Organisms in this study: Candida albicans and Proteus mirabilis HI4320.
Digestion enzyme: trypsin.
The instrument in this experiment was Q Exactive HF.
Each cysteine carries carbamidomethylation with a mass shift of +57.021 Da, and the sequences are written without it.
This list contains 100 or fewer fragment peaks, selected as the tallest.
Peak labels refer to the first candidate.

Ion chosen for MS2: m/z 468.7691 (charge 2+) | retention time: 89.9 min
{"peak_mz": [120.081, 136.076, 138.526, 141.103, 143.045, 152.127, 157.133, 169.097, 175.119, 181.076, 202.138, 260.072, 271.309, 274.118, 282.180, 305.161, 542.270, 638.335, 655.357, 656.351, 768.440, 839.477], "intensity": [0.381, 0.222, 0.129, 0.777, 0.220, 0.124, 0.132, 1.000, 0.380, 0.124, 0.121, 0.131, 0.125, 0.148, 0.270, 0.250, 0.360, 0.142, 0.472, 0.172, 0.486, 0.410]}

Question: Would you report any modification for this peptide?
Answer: Negative.

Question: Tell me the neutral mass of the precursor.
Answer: A neutral mass of 935.524 Da follows from (m/z − 1.00728) × 2.

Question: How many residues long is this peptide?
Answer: Peptide length = 8 residues.

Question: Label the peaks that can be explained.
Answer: y1 at 175.119, y4 at 542.270, y5 at 655.357, y6 at 768.440, y7 at 839.477, b2 at 169.097, b3 at 282.180, y2-NH3 at 305.161, y5-NH3 at 638.335, a2 at 141.103, immonium F at 120.081, immonium Y at 136.076

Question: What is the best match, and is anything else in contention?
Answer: PALLGYFR [very strong]

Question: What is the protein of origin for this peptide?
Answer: Phosphoribosylformylglycinamidine synthase (purL, B4EZW3, Proteus mirabilis), residues 382 to 389.

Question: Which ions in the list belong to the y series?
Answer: y1, y4, y5, y6 and y7.

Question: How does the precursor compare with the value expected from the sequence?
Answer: By calculation the m/z is 468.7687, which means an error of +0.8 ppm.